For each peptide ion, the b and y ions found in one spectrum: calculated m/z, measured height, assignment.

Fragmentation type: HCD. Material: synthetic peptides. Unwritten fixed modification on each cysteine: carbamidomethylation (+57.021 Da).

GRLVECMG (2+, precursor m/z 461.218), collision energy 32
207.08 (Intensität 21) <y_2>
214.13 (Intensität 7) <b_2>
278.17 (Intensität 10) <b_5++>
327.21 (Intensität 7) <b_3>
358.18 (Intensität 5) <b_6++>
367.11 (Intensität 4) <y_3>
426.28 (Intensität 32) <b_4>
555.32 (Intensität 98) <b_5>
715.36 (Intensität 100) <b_6>

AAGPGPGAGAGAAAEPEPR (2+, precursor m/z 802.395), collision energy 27
143.08 (Intensität 2) <b_2>
175.12 (Intensität 1) <y_1>
200.10 (Intensität 3) <b_3>
272.17 (Intensität 28) <y_2>
297.16 (Intensität 3) <b_4>
354.18 (Intensität 16) <b_5>
401.21 (Intensität 1) <y_3>
451.23 (Intensität 3) <b_6>
498.27 (Intensität 39) <y_4>
508.25 (Intensität 9) <b_7>
579.29 (Intensität 17) <b_8>
625.81 (Intensität 42) <y_14++>
627.31 (Intensität 9) <y_5>
636.31 (Intensität 5) <b_9>
654.32 (Intensität 6) <y_15++>
698.35 (Intensität 10) <y_6>
702.85 (Intensität 100) <y_16++>
707.35 (Intensität 9) <b_10>
731.36 (Intensität 90) <y_17++>
764.37 (Intensität 2) <b_11>
766.88 (Intensität 5) <y_18++>
769.38 (Intensität 12) <y_7>
835.41 (Intensität 4) <b_12>
840.42 (Intensität 5) <y_8>
897.44 (Intensität 21) <y_9>
906.44 (Intensität 2) <b_13>
968.48 (Intensität 8) <y_10>
977.48 (Intensität 2) <b_14>
1025.50 (Intensität 36) <y_11>
1096.54 (Intensität 7) <y_12>
1106.52 (Intensität 6) <b_15>
1153.56 (Intensität 4) <y_13>
1250.61 (Intensität 15) <y_14>
1307.63 (Intensität 8) <y_15>
1332.62 (Intensität 2) <b_17>
1404.69 (Intensität 1) <y_16>

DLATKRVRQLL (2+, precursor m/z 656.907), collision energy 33
132.10 (Intensität 5) <y_1>
229.12 (Intensität 17) <b_2>
245.19 (Intensität 3) <y_2>
300.16 (Intensität 4) <b_3>
456.81 (Intensität 4) <y_7++>
470.79 (Intensität 12) <b_8++>
507.33 (Intensität 3) <y_8++>
529.35 (Intensität 2) <y_4>
534.82 (Intensität 8) <b_9++>
542.85 (Intensität 14) <y_9++>
591.36 (Intensität 12) <b_10++>
599.39 (Intensität 100) <y_10++>
628.41 (Intensität 5) <y_5>
784.52 (Intensität 2) <y_6>

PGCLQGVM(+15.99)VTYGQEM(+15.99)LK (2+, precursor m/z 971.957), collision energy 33
147.11 (Intensität 11) <y_1>
155.08 (Intensität 5) <b_2>
260.20 (Intensität 10) <y_2>
315.11 (Intensität 100) <b_3>
407.23 (Intensität 13) <y_3>
428.20 (Intensität 43) <b_4>
536.27 (Intensität 14) <y_4>
556.25 (Intensität 38) <b_5>
613.28 (Intensität 15) <b_6>
712.34 (Intensität 28) <b_7>
721.35 (Intensität 29) <y_6>
859.38 (Intensität 11) <b_8>
884.42 (Intensität 23) <y_7>
958.45 (Intensität 12) <b_9>
985.47 (Intensität 40) <y_8>
1059.50 (Intensität 4) <b_10>
1084.53 (Intensität 16) <y_9>
1231.57 (Intensität 21) <y_10>
1330.64 (Intensität 3) <y_11>
1387.66 (Intensität 24) <y_12>
1515.72 (Intensität 3) <y_13>

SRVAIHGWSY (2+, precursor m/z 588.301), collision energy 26
182.08 (Intensität 4) <y_1>
244.14 (Intensität 3) <b_2>
269.11 (Intensität 24) <y_2>
332.70 (Intensität 13) <b_6++>
343.21 (Intensität 2) <b_3>
361.21 (Intensität 46) <b_7++>
414.25 (Intensität 6) <b_4>
454.25 (Intensität 87) <b_8++>
455.19 (Intensität 8) <y_3>
497.76 (Intensität 100) <b_9++>
512.21 (Intensität 6) <y_4>
527.33 (Intensität 38) <b_5>
649.27 (Intensität 28) <y_5>
664.39 (Intensität 59) <b_6>
721.41 (Intensität 37) <b_7>
762.36 (Intensität 4) <y_6>
833.39 (Intensität 1) <y_7>
907.49 (Intensität 11) <b_8>
932.46 (Intensität 3) <y_8>
994.52 (Intensität 1) <b_9>

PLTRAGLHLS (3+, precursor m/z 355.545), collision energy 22
106.05 (Intensität 4) <y_1>
110.07 (Intensität 18) <imm(H)>
211.14 (Intensität 4) <b_2>
219.13 (Intensität 12) <y_2>
234.65 (Intensität 1) <b_4++>
298.68 (Intensität 1) <b_6++>
312.19 (Intensität 1) <b_3>
355.22 (Intensität 3) <b_7++>
377.22 (Intensität 1) <y_7++>
423.75 (Intensität 100) <b_8++>
427.75 (Intensität 34) <y_8++>
469.28 (Intensität 1) <y_4>
480.29 (Intensität 2) <b_9++>
484.29 (Intensität 52) <y_9++>
526.30 (Intensität 1) <y_5>
539.33 (Intensität 1) <b_5>
596.35 (Intensität 1) <b_6>
597.34 (Intensität 1) <y_6>
709.44 (Intensität 16) <b_7>
846.49 (Intensität 1) <b_8>

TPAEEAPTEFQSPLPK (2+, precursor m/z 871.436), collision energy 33
147.11 (Intensität 20) <y_1>
199.11 (Intensität 48) <b_2>
244.17 (Intensität 91) <y_2>
270.14 (Intensität 58) <b_3>
399.19 (Intensität 49) <b_4>
454.30 (Intensität 37) <y_4>
528.23 (Intensität 36) <b_5>
541.33 (Intensität 21) <y_5>
572.31 (Intensität 7) <y_10++>
599.27 (Intensität 29) <b_6>
669.39 (Intensität 8) <y_6>
816.46 (Intensität 18) <y_7>
820.91 (Intensität 8) <y_15++>
945.50 (Intensität 11) <y_8>
1143.60 (Intensität 100) <y_10>
1214.64 (Intensität 30) <y_11>
1343.68 (Intensität 14) <y_12>
1472.73 (Intensität 9) <y_13>
1543.76 (Intensität 10) <y_14>